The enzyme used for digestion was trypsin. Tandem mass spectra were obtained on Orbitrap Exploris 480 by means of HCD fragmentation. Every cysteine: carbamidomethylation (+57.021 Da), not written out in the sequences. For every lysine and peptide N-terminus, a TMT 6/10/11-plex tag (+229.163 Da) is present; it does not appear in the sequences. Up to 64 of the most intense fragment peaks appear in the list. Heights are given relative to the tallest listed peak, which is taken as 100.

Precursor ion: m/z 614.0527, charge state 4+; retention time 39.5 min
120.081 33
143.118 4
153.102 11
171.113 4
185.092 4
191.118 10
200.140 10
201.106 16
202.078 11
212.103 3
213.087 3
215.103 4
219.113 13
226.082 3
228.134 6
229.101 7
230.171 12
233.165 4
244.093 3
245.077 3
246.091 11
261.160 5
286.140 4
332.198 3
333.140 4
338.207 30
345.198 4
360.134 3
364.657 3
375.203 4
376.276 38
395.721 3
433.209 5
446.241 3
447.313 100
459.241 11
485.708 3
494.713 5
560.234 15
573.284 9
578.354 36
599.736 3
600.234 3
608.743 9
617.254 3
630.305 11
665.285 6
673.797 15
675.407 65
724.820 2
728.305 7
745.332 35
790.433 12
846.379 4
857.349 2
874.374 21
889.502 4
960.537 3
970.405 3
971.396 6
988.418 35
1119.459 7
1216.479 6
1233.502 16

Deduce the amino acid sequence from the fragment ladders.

Given a precursor m/z of 614.0527 and a charge of 4+, the neutral mass equals 2452.182 Da.

y series | from C-terminus | start H2O + H+ (19.018):
y1 376.276: +357.258 = K(+229.16)
y2 447.313: +71.037 = A
y3 578.354: +131.041 = M
y4 675.407: +97.053 = P
y5 790.433: +115.026 = D
y6 889.502: +99.069 = V
y7 960.537: +71.035 = A
Step from the final y ion to the whole peptide (MH+): 1492.65 = a gap, not read here

Reading the b ions from the N-terminus, with a proton (1.007) as the start:
b1 345.198: +344.191 = D with the terminal +229.16
b2 459.241: +114.043 = N
b3 573.284: +114.043 = N
b4 630.305: +57.021 = G
b5 745.332: +115.027 = D
b6 874.374: +129.042 = E
b7 988.418: +114.044 = N
b8 1119.459: +131.041 = M
b9 1233.502: +114.043 = N

From b 1233.502, y 960.537 and the neutral mass: 260.16 = a gap, perhaps F + L/I

Sequence with mass gaps: DNNGDENMN(260.16 Da)AVDPMAK.

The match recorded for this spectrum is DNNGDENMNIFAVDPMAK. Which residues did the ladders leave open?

260.16: IF, 260.152 by calculation
Its calculated mass is 2452.177 Da, and the precursor gives 2452.182.

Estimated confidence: 99%
Fragment ions: immonium F 120.081; internal-AV-CO 143.118; internal-AV 171.113; internal-DP-CO 185.092; internal-FA-CO 191.118; internal-NI-CO 200.140; internal-PM-CO 201.106; internal-DP 213.087; internal-VD 215.103; internal-FA 219.113; internal-EN-H2O 226.082; internal-NI 228.134; internal-PM 229.101; tag ion 230.171; internal-IF-CO 233.165; internal-EN 244.093; internal-DE 245.077; internal-NM 246.091; internal-IF 261.160; internal-AVD 286.140; internal-IFA 332.198; y4++ 338.207; b1 345.198; internal-NMN 360.134; internal-NIF 375.203; y1 376.276; y5++ 395.721; internal-FAVD 433.209; internal-NIFA 446.241; y2 447.313; b2 459.241; b3 573.284; y3 578.354; b4 630.305; y4 675.407; b5-NH3 728.305; b5 745.332; y5 790.433; a6 846.379; b6-NH3 857.349; b6 874.374; y6 889.502; y7 960.537; b7-H2O 970.405; b7-NH3 971.396; b7 988.418; b8 1119.459; b9-NH3 1216.479; b9 1233.502